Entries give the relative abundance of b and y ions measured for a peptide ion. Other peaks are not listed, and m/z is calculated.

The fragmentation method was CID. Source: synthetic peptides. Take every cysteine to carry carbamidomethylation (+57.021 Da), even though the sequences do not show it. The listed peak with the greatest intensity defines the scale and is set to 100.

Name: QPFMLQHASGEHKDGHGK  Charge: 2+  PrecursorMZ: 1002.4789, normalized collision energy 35
BEGIN PEAKS
Masse 341.19 Int. 1 = y3
Masse 373.19 Int. 1 = b3
Masse 398.21 Int. 1 = y4
Masse 504.23 Int. 1 = b4
Masse 513.24 Int. 1 = y5
Masse 526.25 Int. 1 = y10^2+
Masse 549.26 Int. 1 = b10^2+
Masse 617.31 Int. 1 = b5
Masse 630.30 Int. 1 = y12^2+
Masse 641.34 Int. 1 = y6
Masse 682.31 Int. 1 = b12^2+
Masse 694.33 Int. 1 = y13^2+
Masse 745.37 Int. 1 = b6
Masse 746.36 Int. 1 = b13^2+
Masse 778.40 Int. 100 = y7
Masse 803.88 Int. 1 = b14^2+
Masse 816.39 Int. 1 = y15^2+
Masse 832.39 Int. 1 = b15^2+
Masse 882.43 Int. 1 = b7
Masse 907.44 Int. 19 = y8
Masse 929.43 Int. 1 = b17^2+
Masse 938.45 Int. 4 = y17^2+
Masse 953.47 Int. 1 = b8
Masse 964.46 Int. 1 = y9
Masse 1040.50 Int. 1 = b9
Masse 1051.49 Int. 1 = y10
Masse 1097.52 Int. 15 = b10
Masse 1226.56 Int. 58 = b11
Masse 1259.59 Int. 1 = y12
Masse 1363.62 Int. 1 = b12
Masse 1387.65 Int. 1 = y13
Masse 1491.72 Int. 1 = b13
Masse 1500.73 Int. 1 = y14
Masse 1631.77 Int. 1 = y15
Masse 1663.76 Int. 1 = b15
Masse 1778.84 Int. 1 = y16
END PEAKS

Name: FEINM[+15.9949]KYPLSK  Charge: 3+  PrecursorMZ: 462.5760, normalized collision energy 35
BEGIN PEAKS
Masse 147.11 Int. 1 = y1
Masse 174.12 Int. 1 = y3^2+
Masse 222.64 Int. 2 = y4^2+
Masse 234.14 Int. 2 = y2
Masse 277.12 Int. 31 = b2
Masse 304.18 Int. 2 = y5^2+
Masse 347.23 Int. 1 = y3
Masse 368.22 Int. 1 = y6^2+
Masse 390.19 Int. 3 = b6^2+
Masse 390.20 Int. 3 = b3
Masse 441.74 Int. 39 = y7^2+
Masse 444.28 Int. 23 = y4
Masse 471.72 Int. 1 = b7^2+
Masse 498.76 Int. 11 = y8^2+
Masse 504.25 Int. 1 = b4
Masse 520.25 Int. 2 = b8^2+
Masse 555.30 Int. 100 = y9^2+
Masse 576.79 Int. 1 = b9^2+
Masse 607.34 Int. 6 = y5
Masse 619.83 Int. 41 = y10^2+
Masse 620.31 Int. 41 = b10^2+
Masse 651.28 Int. 1 = b5
Masse 735.44 Int. 1 = y6
Masse 779.38 Int. 2 = b6
Masse 882.48 Int. 1 = y7
Masse 942.44 Int. 1 = b7
Masse 996.52 Int. 1 = y8
Masse 1039.49 Int. 1 = b8
Masse 1109.60 Int. 1 = y9
END PEAKS

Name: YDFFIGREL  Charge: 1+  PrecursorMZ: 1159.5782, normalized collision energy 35
BEGIN PEAKS
Masse 417.25 Int. 1 = y3
Masse 426.17 Int. 1 = b3
Masse 474.27 Int. 2 = y4
Masse 573.23 Int. 1 = b4
Masse 587.35 Int. 1 = y5
Masse 734.42 Int. 1 = y6
Masse 743.34 Int. 1 = b6
Masse 881.49 Int. 100 = y7
Masse 899.44 Int. 5 = b7
Masse 996.51 Int. 1 = y8
Masse 1028.48 Int. 5 = b8
END PEAKS

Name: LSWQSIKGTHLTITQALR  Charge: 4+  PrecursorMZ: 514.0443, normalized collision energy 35
BEGIN PEAKS
Masse 175.12 Int. 2 = y1
Masse 180.12 Int. 1 = y3^2+
Masse 201.12 Int. 9 = b2
Masse 244.15 Int. 2 = y4^2+
Masse 288.20 Int. 5 = y2
Masse 294.68 Int. 2 = y5^2+
Masse 351.22 Int. 2 = y6^2+
Masse 351.55 Int. 2 = y9^3+
Masse 359.24 Int. 8 = y3
Masse 380.20 Int. 2 = b10^3+
Masse 385.23 Int. 3 = y10^3+
Masse 387.20 Int. 1 = b3
Masse 417.90 Int. 4 = b11^3+
Masse 422.24 Int. 1 = b7^2+
Masse 446.93 Int. 5 = y12^3+
Masse 451.58 Int. 4 = b12^3+
Masse 458.28 Int. 4 = y8^2+
Masse 484.63 Int. 4 = y13^3+
Masse 487.30 Int. 10 = y4
Masse 489.28 Int. 6 = b13^3+
Masse 501.27 Int. 4 = b9^2+
Masse 515.26 Int. 1 = b4
Masse 522.96 Int. 3 = b14^3+
Masse 556.32 Int. 6 = y15^3+
Masse 565.65 Int. 2 = b15^3+
Masse 569.80 Int. 9 = b10^2+
Masse 577.34 Int. 2 = y10^2+
Masse 588.35 Int. 9 = y5
Masse 589.32 Int. 4 = b16^3+
Masse 605.85 Int. 4 = y11^2+
Masse 618.35 Int. 100 = y16^3+
Masse 627.02 Int. 3 = b17^3+
Masse 669.90 Int. 6 = y12^2+
Masse 676.87 Int. 5 = b12^2+
Masse 701.43 Int. 6 = y6
Masse 715.38 Int. 3 = b6
Masse 733.41 Int. 6 = b13^2+
Masse 769.95 Int. 3 = y14^2+
Masse 783.94 Int. 4 = b14^2+
Masse 802.48 Int. 7 = y7
Masse 833.98 Int. 2 = y15^2+
Masse 843.47 Int. 1 = b7
Masse 847.96 Int. 1 = b15^2+
Masse 883.48 Int. 1 = b16^2+
Masse 900.49 Int. 1 = b8
Masse 915.56 Int. 1 = y8
Masse 927.02 Int. 1 = y16^2+
Masse 940.03 Int. 1 = b17^2+
Masse 970.54 Int. 1 = y17^2+
Masse 1001.54 Int. 1 = b9
Masse 1138.60 Int. 1 = b10
Masse 1210.69 Int. 1 = y11
END PEAKS

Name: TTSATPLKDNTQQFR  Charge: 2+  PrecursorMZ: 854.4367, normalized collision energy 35
BEGIN PEAKS
Masse 290.13 Int. 1 = b3
Masse 322.19 Int. 2 = y2
Masse 361.17 Int. 1 = b4
Masse 450.25 Int. 3 = y3
Masse 458.24 Int. 1 = b9^2+
Masse 462.22 Int. 2 = b5
Masse 515.26 Int. 1 = b10^2+
Masse 518.76 Int. 5 = y8^2+
Masse 559.27 Int. 1 = b6
Masse 575.30 Int. 2 = y9^2+
Masse 578.30 Int. 3 = y4
Masse 623.83 Int. 37 = y10^2+
Masse 629.82 Int. 1 = b12^2+
Masse 672.36 Int. 1 = b7
Masse 674.35 Int. 16 = y11^2+
Masse 679.35 Int. 5 = y5
Masse 709.87 Int. 4 = y12^2+
Masse 753.39 Int. 23 = y13^2+
Masse 767.38 Int. 1 = b14^2+
Masse 793.40 Int. 28 = y6
Masse 800.45 Int. 2 = b8
Masse 803.91 Int. 5 = y14^2+
Masse 908.42 Int. 36 = y7
Masse 915.48 Int. 9 = b9
Masse 1029.52 Int. 1 = b10
Masse 1036.52 Int. 20 = y8
Masse 1130.57 Int. 1 = b11
Masse 1149.60 Int. 4 = y9
Masse 1246.65 Int. 100 = y10
Masse 1258.63 Int. 1 = b12
Masse 1347.70 Int. 7 = y11
Masse 1386.69 Int. 1 = b13
Masse 1418.74 Int. 1 = y12
Masse 1505.77 Int. 2 = y13
Masse 1533.75 Int. 2 = b14
Masse 1606.82 Int. 1 = y14
END PEAKS

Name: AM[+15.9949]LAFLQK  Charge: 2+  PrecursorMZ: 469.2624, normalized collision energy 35
BEGIN PEAKS
Masse 147.11 Int. 3 = y1
Masse 219.08 Int. 29 = b2
Masse 268.17 Int. 1 = y4^2+
Masse 275.17 Int. 4 = y2
Masse 332.16 Int. 20 = b3
Masse 360.23 Int. 2 = y6^2+
Masse 388.26 Int. 9 = y3
Masse 403.20 Int. 9 = b4
Masse 433.74 Int. 14 = y7^2+
Masse 535.32 Int. 18 = y4
Masse 550.27 Int. 6 = b5
Masse 606.36 Int. 44 = y5
Masse 663.35 Int. 6 = b6
Masse 719.45 Int. 100 = y6
Masse 791.41 Int. 10 = b7
Masse 866.48 Int. 1 = y7
END PEAKS

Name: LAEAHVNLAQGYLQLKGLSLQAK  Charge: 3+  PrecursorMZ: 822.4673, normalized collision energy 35
BEGIN PEAKS
Masse 311.17 Int. 1 = b6^2+
Masse 314.17 Int. 4 = b3
Masse 330.21 Int. 1 = y6^2+
Masse 346.21 Int. 2 = y3
Masse 368.19 Int. 2 = b7^2+
Masse 385.21 Int. 4 = b4
Masse 422.77 Int. 2 = y8^2+
Masse 459.29 Int. 3 = y4
Masse 460.25 Int. 1 = b9^2+
Masse 479.31 Int. 3 = y9^2+
Masse 522.27 Int. 19 = b5
Masse 524.28 Int. 2 = b10^2+
Masse 543.34 Int. 7 = y10^2+
Masse 546.32 Int. 13 = y5
Masse 552.79 Int. 11 = b11^2+
Masse 599.88 Int. 5 = y11^2+
Masse 621.34 Int. 31 = b6
Masse 634.33 Int. 8 = b12^2+
Masse 659.41 Int. 8 = y6
Masse 681.41 Int. 6 = y12^2+
Masse 716.43 Int. 62 = y7
Masse 735.38 Int. 12 = b7
Masse 754.90 Int. 24 = b14^2+
Masse 773.95 Int. 15 = y14^2+
Masse 809.47 Int. 27 = y15^2+
Masse 811.44 Int. 15 = b15^2+
Masse 844.53 Int. 32 = y8
Masse 848.46 Int. 12 = b8
Masse 866.01 Int. 13 = y16^2+
Masse 875.49 Int. 5 = b16^2+
Masse 904.00 Int. 8 = b17^2+
Masse 919.50 Int. 12 = b9
Masse 923.03 Int. 100 = y17^2+
Masse 957.61 Int. 18 = y9
Masse 960.54 Int. 17 = b18^2+
Masse 972.57 Int. 88 = y18^2+
Masse 1004.05 Int. 6 = b19^2+
Masse 1041.10 Int. 52 = y19^2+
Masse 1047.56 Int. 9 = b10
Masse 1060.60 Int. 7 = b20^2+
Masse 1076.62 Int. 24 = y20^2+
Masse 1085.67 Int. 13 = y10
Masse 1104.58 Int. 13 = b11
Masse 1124.63 Int. 7 = b21^2+
Masse 1141.14 Int. 7 = y21^2+
Masse 1160.14 Int. 12 = b22^2+
Masse 1198.75 Int. 10 = y11
Masse 1267.64 Int. 13 = b12
Masse 1361.82 Int. 1 = y12
Masse 1380.73 Int. 9 = b13
Masse 1418.84 Int. 4 = y13
Masse 1508.79 Int. 5 = b14
Masse 1546.90 Int. 1 = y14
Masse 1617.93 Int. 1 = y15
Masse 1621.87 Int. 5 = b15
Masse 1749.96 Int. 1 = b16
END PEAKS

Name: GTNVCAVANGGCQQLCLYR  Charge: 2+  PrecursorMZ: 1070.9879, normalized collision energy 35
BEGIN PEAKS
Masse 338.18 Int. 12 = y2
Masse 372.19 Int. 5 = b4
Masse 451.27 Int. 23 = y3
Masse 532.22 Int. 5 = b5
Masse 599.28 Int. 1 = y9^2+
Masse 603.26 Int. 7 = b6
Masse 611.30 Int. 71 = y4
Masse 627.79 Int. 1 = y10^2+
Masse 702.32 Int. 26 = b7
Masse 720.33 Int. 2 = y12^2+
Masse 724.38 Int. 37 = y5
Masse 773.36 Int. 18 = b8
Masse 852.44 Int. 28 = y6
Masse 885.40 Int. 15 = y15^2+
Masse 887.40 Int. 13 = b9
Masse 944.43 Int. 7 = b10
Masse 980.50 Int. 21 = y7
Masse 1001.45 Int. 4 = b11
Masse 1140.53 Int. 14 = y8
Masse 1161.48 Int. 4 = b12
Masse 1197.55 Int. 29 = y9
Masse 1254.57 Int. 79 = y10
Masse 1289.54 Int. 5 = b13
Masse 1368.61 Int. 66 = y11
Masse 1417.59 Int. 8 = b14
Masse 1439.65 Int. 100 = y12
Masse 1530.68 Int. 15 = b15
Masse 1538.72 Int. 23 = y13
Masse 1609.76 Int. 12 = y14
Masse 1690.71 Int. 5 = b16
Masse 1769.79 Int. 11 = y15
Masse 1803.79 Int. 6 = b17
Masse 1868.86 Int. 1 = y16
Masse 1966.86 Int. 7 = b18
END PEAKS

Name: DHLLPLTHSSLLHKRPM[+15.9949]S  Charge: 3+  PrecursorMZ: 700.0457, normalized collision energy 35
BEGIN PEAKS
Masse 240.13 Int. 1 = b4^2+
Masse 253.09 Int. 10 = y2
Masse 253.09 Int. 10 = b2
Masse 345.20 Int. 1 = b6^2+
Masse 350.14 Int. 1 = y3
Masse 366.18 Int. 21 = b3
Masse 386.20 Int. 1 = y6^2+
Masse 464.26 Int. 1 = b8^2+
Masse 479.26 Int. 9 = b4
Masse 499.28 Int. 1 = y8^2+
Masse 506.24 Int. 3 = y4
Masse 551.29 Int. 1 = b10^2+
Masse 576.31 Int. 1 = b5
Masse 586.32 Int. 3 = y10^2+
Masse 634.33 Int. 4 = y5
Masse 654.85 Int. 2 = y11^2+
Masse 664.37 Int. 8 = b12^2+
Masse 705.37 Int. 2 = y12^2+
Masse 732.90 Int. 1 = b13^2+
Masse 761.91 Int. 2 = y13^2+
Masse 771.39 Int. 5 = y6
Masse 790.45 Int. 1 = b7
Masse 796.95 Int. 2 = b14^2+
Masse 810.44 Int. 100 = y14^2+
Masse 866.98 Int. 50 = y15^2+
Masse 875.00 Int. 2 = b15^2+
Masse 884.48 Int. 3 = y7
Masse 923.52 Int. 46 = y16^2+
Masse 923.53 Int. 46 = b16^2+
Masse 927.50 Int. 1 = b8
Masse 997.56 Int. 1 = y8
Masse 1014.54 Int. 1 = b9
Masse 1084.59 Int. 1 = y9
Masse 1101.57 Int. 1 = b10
Masse 1171.63 Int. 1 = y10
Masse 1214.65 Int. 1 = b11
Masse 1308.68 Int. 1 = y11
Masse 1327.74 Int. 1 = b12
Masse 1409.73 Int. 1 = y12
Masse 1464.80 Int. 1 = b13
Masse 1522.82 Int. 1 = y13
Masse 1619.87 Int. 1 = y14
END PEAKS

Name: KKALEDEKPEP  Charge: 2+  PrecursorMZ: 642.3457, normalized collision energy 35
BEGIN PEAKS
Masse 245.11 Int. 4 = y2
Masse 257.20 Int. 4 = b2
Masse 300.16 Int. 1 = y5^2+
Masse 328.23 Int. 3 = b3
Masse 342.17 Int. 24 = y3
Masse 343.20 Int. 6 = b6^2+
Masse 407.72 Int. 1 = b7^2+
Masse 422.19 Int. 1 = y7^2+
Masse 441.32 Int. 5 = b4
Masse 470.26 Int. 7 = y4
Masse 471.77 Int. 6 = b8^2+
Masse 478.73 Int. 1 = y8^2+
Masse 514.25 Int. 4 = y9^2+
Masse 520.29 Int. 3 = b9^2+
Masse 570.36 Int. 16 = b5
Masse 578.30 Int. 55 = y10^2+
Masse 584.81 Int. 100 = b10^2+
Masse 599.30 Int. 35 = y5
Masse 685.39 Int. 37 = b6
Masse 714.33 Int. 11 = y6
Masse 814.43 Int. 14 = b7
Masse 843.37 Int. 12 = y7
Masse 942.53 Int. 43 = b8
Masse 956.46 Int. 7 = y8
Masse 1027.49 Int. 28 = y9
Masse 1039.58 Int. 2 = b9
Masse 1155.59 Int. 7 = y10
Masse 1168.62 Int. 9 = b10
END PEAKS

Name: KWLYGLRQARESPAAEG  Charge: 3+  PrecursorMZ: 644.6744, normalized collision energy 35
BEGIN PEAKS
Masse 205.08 Int. 1 = y2
Masse 276.12 Int. 1 = y3
Masse 315.18 Int. 1 = b2
Masse 347.16 Int. 1 = y4
Masse 381.22 Int. 1 = b6^2+
Masse 428.27 Int. 1 = b3
Masse 444.21 Int. 1 = y5
Masse 444.21 Int. 1 = y9^2+
Masse 459.27 Int. 1 = b7^2+
Masse 523.30 Int. 1 = b8^2+
Masse 531.24 Int. 1 = y6
Masse 558.82 Int. 1 = b9^2+
Masse 586.29 Int. 1 = y11^2+
Masse 591.33 Int. 1 = b4
Masse 636.87 Int. 1 = b10^2+
Masse 648.35 Int. 1 = b5
Masse 660.28 Int. 1 = y7
Masse 671.35 Int. 3 = y13^2+
Masse 701.39 Int. 2 = b11^2+
Masse 744.91 Int. 2 = b12^2+
Masse 752.88 Int. 10 = y14^2+
Masse 761.43 Int. 1 = b6
Masse 793.43 Int. 1 = b13^2+
Masse 809.42 Int. 35 = y15^2+
Masse 816.38 Int. 1 = y8
Masse 828.95 Int. 9 = b14^2+
Masse 864.47 Int. 32 = b15^2+
Masse 887.42 Int. 1 = y9
Masse 902.46 Int. 100 = y16^2+
Masse 928.99 Int. 3 = b16^2+
Masse 1015.48 Int. 1 = y10
Masse 1045.59 Int. 1 = b8
Masse 1284.67 Int. 1 = y12
Masse 1488.81 Int. 1 = b12
END PEAKS

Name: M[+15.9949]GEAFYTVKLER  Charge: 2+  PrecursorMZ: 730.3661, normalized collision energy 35
BEGIN PEAKS
Masse 205.06 Int. 1 = b2
Masse 304.16 Int. 8 = y2
Masse 334.11 Int. 23 = b3
Masse 373.23 Int. 5 = y6^2+
Masse 405.14 Int. 15 = b4
Masse 417.25 Int. 28 = y3
Masse 522.25 Int. 11 = b9^2+
Masse 528.30 Int. 9 = y8^2+
Masse 545.34 Int. 49 = y4
Masse 552.21 Int. 19 = b5
Masse 563.82 Int. 24 = y9^2+
Masse 628.34 Int. 20 = y10^2+
Masse 643.31 Int. 14 = b11^2+
Masse 644.41 Int. 42 = y5
Masse 656.85 Int. 28 = y11^2+
Masse 715.28 Int. 32 = b6
Masse 745.46 Int. 63 = y6
Masse 816.32 Int. 7 = b7
Masse 908.52 Int. 100 = y7
Masse 915.39 Int. 11 = b8
Masse 1043.49 Int. 7 = b9
Masse 1055.59 Int. 65 = y8
Masse 1126.63 Int. 58 = y9
Masse 1156.57 Int. 8 = b10
Masse 1255.67 Int. 8 = y10
Masse 1285.61 Int. 18 = b11
Masse 1312.69 Int. 10 = y11
END PEAKS

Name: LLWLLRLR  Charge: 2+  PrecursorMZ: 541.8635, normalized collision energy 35
BEGIN PEAKS
Masse 175.12 Int. 31 = y1
Masse 227.18 Int. 19 = b2
Masse 279.20 Int. 3 = y4^2+
Masse 288.20 Int. 16 = y2
Masse 335.74 Int. 7 = y5^2+
Masse 398.27 Int. 21 = b6^2+
Masse 413.25 Int. 34 = b3
Masse 428.78 Int. 70 = y6^2+
Masse 444.30 Int. 18 = y3
Masse 485.32 Int. 100 = y7^2+
Masse 526.34 Int. 62 = b4
Masse 557.39 Int. 15 = y4
Masse 639.42 Int. 8 = b5
Masse 670.47 Int. 22 = y5
Masse 795.52 Int. 33 = b6
Masse 856.55 Int. 20 = y6
Masse 908.61 Int. 35 = b7
Masse 969.64 Int. 3 = y7
END PEAKS